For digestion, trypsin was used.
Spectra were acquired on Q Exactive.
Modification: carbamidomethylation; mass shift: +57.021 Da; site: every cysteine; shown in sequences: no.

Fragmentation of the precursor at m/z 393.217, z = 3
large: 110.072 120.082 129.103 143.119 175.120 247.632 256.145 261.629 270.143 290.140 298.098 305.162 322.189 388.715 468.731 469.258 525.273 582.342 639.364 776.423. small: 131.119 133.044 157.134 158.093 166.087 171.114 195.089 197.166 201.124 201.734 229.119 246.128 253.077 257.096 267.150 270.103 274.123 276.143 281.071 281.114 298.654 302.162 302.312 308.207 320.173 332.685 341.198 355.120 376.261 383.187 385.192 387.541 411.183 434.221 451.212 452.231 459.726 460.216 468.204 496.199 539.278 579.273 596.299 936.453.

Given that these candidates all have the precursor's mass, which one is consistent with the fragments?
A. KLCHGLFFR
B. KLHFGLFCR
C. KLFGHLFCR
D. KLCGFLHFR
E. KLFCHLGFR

KLCHGLFFR, candidate A.

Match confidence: 99%
Matched peaks:
y1 +R 175.120
y2 +F 322.189
y3 +F 469.258
y4 +L 582.342
y5 +G 639.364
y6 +H 776.423
y6 2+ 388.715
y7 +C 936.453
y7 2+ 468.731
y8 2+ +L 525.273
b4 539.278
b4 2+ 270.143
b5 +G 596.299
b5 2+ 298.654
y1-NH3 158.093
y2-NH3 305.162
y3-NH3 452.231
y7-NH3 2+ 460.216
b3-NH3 385.192
b4-NH3 2+ 261.629
b5-NH3 579.273
b5-NH3 2+ 290.140
precursor-NH3 3+ 387.541
int(GL-CO) 143.119
int(GL) 171.114
int(HG) 195.089
int(LC-CO) 246.128
int(CH-CO) 270.103
int(LC) 274.123
int(CH) 298.098
int(CHG) 355.120
int(LCH) 411.183
int(LCHG) 468.204
immonium H 110.072
immonium F 120.082
immonium C(cam) 133.044